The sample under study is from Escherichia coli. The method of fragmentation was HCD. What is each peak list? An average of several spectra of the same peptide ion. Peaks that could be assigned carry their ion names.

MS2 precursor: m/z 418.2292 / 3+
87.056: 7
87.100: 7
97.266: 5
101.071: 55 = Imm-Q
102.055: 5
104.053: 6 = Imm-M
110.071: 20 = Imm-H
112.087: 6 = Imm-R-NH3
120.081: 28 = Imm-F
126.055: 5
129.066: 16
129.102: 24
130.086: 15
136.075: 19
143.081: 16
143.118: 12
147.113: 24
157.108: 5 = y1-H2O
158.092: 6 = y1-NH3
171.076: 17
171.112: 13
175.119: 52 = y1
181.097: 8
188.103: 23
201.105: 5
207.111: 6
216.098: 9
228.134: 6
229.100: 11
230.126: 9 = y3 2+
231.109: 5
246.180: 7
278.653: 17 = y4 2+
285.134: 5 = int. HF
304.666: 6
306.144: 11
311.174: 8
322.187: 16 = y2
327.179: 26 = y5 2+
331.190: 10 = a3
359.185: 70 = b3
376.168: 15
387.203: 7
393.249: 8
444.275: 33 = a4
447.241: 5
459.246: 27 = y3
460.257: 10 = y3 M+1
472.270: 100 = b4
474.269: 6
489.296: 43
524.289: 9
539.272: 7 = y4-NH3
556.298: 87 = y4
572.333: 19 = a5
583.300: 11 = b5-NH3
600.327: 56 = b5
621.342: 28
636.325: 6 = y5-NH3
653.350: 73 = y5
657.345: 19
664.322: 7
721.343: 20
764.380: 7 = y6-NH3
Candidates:
1) RMALQPPHFR	99%
PTMs: none; Theoretical neutral mass: 1251.6659 Da; Share of listed intensity explained: 63%; Stretches of unproven order: R1-A3